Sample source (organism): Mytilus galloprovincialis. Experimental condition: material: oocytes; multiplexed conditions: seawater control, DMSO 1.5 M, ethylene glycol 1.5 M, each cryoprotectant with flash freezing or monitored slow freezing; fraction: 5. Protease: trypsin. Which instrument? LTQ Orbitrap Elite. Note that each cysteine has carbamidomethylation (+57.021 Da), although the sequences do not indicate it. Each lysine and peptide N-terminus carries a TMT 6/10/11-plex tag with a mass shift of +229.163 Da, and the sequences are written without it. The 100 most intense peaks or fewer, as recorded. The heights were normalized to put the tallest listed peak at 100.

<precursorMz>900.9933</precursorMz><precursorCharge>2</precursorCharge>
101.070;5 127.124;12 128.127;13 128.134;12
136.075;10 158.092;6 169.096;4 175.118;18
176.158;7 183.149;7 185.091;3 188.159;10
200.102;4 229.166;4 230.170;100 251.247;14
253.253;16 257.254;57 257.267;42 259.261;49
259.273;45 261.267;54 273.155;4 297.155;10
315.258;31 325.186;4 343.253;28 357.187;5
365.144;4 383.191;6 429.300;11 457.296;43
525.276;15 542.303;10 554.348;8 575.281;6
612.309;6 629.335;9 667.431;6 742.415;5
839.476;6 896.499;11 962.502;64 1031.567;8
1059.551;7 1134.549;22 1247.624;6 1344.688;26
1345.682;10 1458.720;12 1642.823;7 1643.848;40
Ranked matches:
1. LNPIGDGYISPAQAR, probability 99%
PTMs: only the fixed ones
Chemical formula: C77[13C]4H130N21[15N]O24
Precursor error: -0.7 ppm
Explained intensity: 59%
Cleavages seen: 10 of 14
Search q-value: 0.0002
Taxon: Mytilus galloprovincialis
Neutral mass: 1799.972 Da
Assigned peaks: 101.070 is imm. Q, 127.124 is reporter, 128.127 is reporter, 128.134 is reporter, 136.075 is imm. Y, 158.092 is y1-NH3, 169.096 is internal-PA, 175.118 is y1, 185.091 is internal-SP, 200.102 is internal-AQ, 230.170 is intact tag, 297.155 is internal-PAQ, 315.258 is a1, 325.186 is internal-NPI, 343.253 is b1, 357.187 is y3-NH3, 383.191 is internal-PIGD, 429.300 is a2, 457.296 is b2, 525.276 is y5-NH3, 542.303 is y5, 554.348 is b3, 612.309 is y6-NH3, 629.335 is y6, 667.431 is b4, 742.415 is y7, 839.476 is b6, 896.499 is b7, 962.502 is y9, 1134.549 is y11, 1247.624 is y12, 1344.688 is y13, 1345.682 is y13 isotope, 1458.720 is y14